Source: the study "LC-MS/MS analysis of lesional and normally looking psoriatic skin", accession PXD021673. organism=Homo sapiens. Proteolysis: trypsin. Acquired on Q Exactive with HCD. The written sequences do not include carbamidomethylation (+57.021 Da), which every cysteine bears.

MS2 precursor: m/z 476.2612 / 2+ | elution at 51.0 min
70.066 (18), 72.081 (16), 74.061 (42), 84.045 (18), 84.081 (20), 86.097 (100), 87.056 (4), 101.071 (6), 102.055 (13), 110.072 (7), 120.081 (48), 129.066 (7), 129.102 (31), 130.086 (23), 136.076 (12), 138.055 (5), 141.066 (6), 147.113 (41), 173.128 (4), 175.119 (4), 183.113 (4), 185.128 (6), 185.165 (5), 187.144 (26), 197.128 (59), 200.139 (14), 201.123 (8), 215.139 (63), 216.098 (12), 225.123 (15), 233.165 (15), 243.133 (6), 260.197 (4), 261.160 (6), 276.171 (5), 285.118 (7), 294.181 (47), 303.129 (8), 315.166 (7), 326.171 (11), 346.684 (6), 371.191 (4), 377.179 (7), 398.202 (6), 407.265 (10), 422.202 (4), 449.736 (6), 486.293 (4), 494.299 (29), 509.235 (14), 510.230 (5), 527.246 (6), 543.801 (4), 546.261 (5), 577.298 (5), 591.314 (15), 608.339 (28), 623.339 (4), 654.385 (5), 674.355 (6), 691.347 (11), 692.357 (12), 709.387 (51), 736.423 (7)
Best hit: EIQSSFIK
Confidence in the match: 98%
Mass error: +0.6 ppm; Matched intensity: 55%; Cleavages seen: 6 of 7; Taxon: Homo sapiens; Observed mass: 950.508 Da; Order taken from the database: E1-I2
Identified fragments: 84.045 [E-H2O immonium], 84.081 [K-NH3 immonium], 86.097 [L/I immonium], 101.071 [Q immonium], 102.055 [a1], 120.081 [F immonium], 129.102 [y1-H2O], 130.086 [y1-NH3], 147.113 [y1], 215.139 [a2], 216.098 [internal QS], 225.123 [b2-H2O], 233.165 [internal FI-CO], 243.133 [b2], 260.197 [y2], 261.160 [internal FI], 285.118 [internal QSS-H2O], 303.129 [internal QSS], 346.684 [y6-NH3++], 371.191 [b3], 407.265 [y3], 494.299 [y4], 527.246 [b5-H2O], 692.357 [y6-NH3], 709.387 [y6]